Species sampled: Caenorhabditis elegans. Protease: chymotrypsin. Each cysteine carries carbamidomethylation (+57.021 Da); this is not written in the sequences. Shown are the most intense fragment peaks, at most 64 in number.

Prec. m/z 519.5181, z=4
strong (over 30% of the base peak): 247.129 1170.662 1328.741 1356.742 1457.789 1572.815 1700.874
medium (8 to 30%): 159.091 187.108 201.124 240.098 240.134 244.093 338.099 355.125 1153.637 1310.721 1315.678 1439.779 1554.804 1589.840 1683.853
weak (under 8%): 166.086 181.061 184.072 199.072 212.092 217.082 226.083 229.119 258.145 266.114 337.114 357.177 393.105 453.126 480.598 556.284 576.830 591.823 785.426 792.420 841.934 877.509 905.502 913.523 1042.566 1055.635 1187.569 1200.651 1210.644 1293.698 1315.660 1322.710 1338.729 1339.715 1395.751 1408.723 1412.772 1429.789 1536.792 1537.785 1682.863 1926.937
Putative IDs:
- KEKKKREGADWTDQQDL, confident
PTMs: none | Calculated mass: 2074.0443 Da | Intensity explained: 68% | Cleavages seen: 8 of 16 | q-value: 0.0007 | Protein's organism: Caenorhabditis elegans | Observed mass: 2074.043 Da | Peptide ends: one end was not made by the enzyme | Stretches of unproven order: K1-E2, K3-A9, D16-L17
Explained peaks:
247.129: y2
258.145: b2
1055.635: b9
1170.662: b10
1356.742: b11
1457.789: b12
1572.815: b13
1700.874: b14
229.119: y2-H2O
357.177: y3-H2O
240.134: b2-H2O
1153.637: b10-NH3
576.830: b10-H2O(2+)
1338.729: b11-H2O
1339.715: b11-NH3
1439.779: b12-H2O
1554.804: b13-H2O
1682.863: b14-H2O
1683.853: b14-NH3
841.934: b14-H2O(2+)
1926.937: b16-NH3
1328.741: a11
1429.789: a12
199.072: int TD-H2O
217.082: int TD
244.093: int DQ
159.091: imm. W